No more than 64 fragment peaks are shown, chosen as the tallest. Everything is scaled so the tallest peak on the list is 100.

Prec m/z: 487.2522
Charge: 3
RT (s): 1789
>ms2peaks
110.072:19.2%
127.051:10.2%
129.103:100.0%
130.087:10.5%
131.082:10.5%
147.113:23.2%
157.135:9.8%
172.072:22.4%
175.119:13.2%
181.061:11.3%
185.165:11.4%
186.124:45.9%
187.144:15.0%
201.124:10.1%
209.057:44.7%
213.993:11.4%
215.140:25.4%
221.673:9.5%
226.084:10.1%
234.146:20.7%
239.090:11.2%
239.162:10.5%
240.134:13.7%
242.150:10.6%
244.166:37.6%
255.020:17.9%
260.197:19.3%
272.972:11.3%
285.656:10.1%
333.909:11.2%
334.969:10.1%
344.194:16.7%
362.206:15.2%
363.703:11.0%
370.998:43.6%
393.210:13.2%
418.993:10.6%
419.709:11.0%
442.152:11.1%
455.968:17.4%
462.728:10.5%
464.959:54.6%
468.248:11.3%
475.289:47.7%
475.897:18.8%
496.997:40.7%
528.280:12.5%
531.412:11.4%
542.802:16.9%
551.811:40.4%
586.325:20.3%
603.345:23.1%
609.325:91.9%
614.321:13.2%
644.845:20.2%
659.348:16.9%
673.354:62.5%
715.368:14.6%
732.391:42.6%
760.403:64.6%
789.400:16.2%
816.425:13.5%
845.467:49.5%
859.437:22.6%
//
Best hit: NGADEKLEQIQSK
Conf.: confident, 99%
Modified residues: none
Chemical formula: C60H102N18O24
Precursor error: +2.3 ppm
Backbone bonds with an ion: 10 of 12
Source protein: Activating transcription factor 7-interacting protein 1 (ATF7IP, Q6VMQ6)
Position in protein: 320-332
Observed mass: 1458.735 Da
Residues the ladder does not order: E5-L7
Peak identities: y1-H2O+ = 129.103 | y10++ = 609.325 | y12++ = 673.354 | y4+ = 475.289 | y6+ = 732.391 | y9++ = 551.811 | y1+ = 147.113 | y5+ = 603.345 | b2+ = 172.072 | y2+ = 234.146 | y5-NH3+ = 586.325 | y11++ = 644.845 | y9-H2O++ = 542.802 | y3-H2O+ = 344.194 | y3+ = 362.206 | y6-NH3+ = 715.368 | y1-NH3+ = 130.087 | b3-NH3+ = 226.084

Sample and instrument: The biological source of the sample is Homo sapiens. The sample was digested using trypsin. Which fragmentation method? HCD.